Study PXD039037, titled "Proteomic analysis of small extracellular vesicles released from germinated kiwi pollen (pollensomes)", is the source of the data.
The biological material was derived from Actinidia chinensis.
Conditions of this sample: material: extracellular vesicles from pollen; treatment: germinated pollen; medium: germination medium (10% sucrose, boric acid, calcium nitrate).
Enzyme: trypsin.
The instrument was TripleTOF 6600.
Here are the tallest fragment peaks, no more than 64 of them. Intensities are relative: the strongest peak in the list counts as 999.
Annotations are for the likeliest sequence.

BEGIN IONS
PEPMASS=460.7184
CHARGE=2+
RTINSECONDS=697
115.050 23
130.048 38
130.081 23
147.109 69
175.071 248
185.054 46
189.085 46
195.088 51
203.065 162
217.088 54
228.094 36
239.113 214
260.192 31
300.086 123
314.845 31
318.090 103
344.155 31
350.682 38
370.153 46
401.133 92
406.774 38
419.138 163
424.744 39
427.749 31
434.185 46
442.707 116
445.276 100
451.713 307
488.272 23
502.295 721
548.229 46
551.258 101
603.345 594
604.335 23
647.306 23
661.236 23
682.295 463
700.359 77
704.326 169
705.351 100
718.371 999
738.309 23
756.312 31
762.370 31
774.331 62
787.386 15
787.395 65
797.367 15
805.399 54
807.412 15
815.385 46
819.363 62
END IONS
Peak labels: {"y(2) +IK": 260.19, "y(4) +GQ": 445.28, "y(5) +G": 502.30, "y(6) +T": 603.35, "y(7) +D": 718.37, "y(8) +S": 805.40, "b(2) +DS": 203.07, "b(3) +D": 318.09, "b(4) +T": 419.14, "b(7) +GGQ": 661.24, "b(8) +I": 774.33, "y(7)-18": 700.36, "y(7)-18^2": 350.68, "y(8)-18": 787.40, "b(2)-18": 185.05, "b(3)-18": 300.09, "b(4)-18": 401.13, "b(8)-18": 756.31, "a(2)": 175.07, "precursor-18^2": 451.71, "internal GG": 115.05, "internal TGGQ": 344.16}
Proposed peptide: DSDTGGQIK
Probability: 0.99
Mass error: -2.7 ppm; Bonds covered: 7 of 8; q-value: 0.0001; Protein: Sucrose-phosphate synthase (CEY00_Acc06472, A0A2R6RG28); Location: 187-195; Species: Actinidia chinensis; Precursor neutral mass: 919.422 Da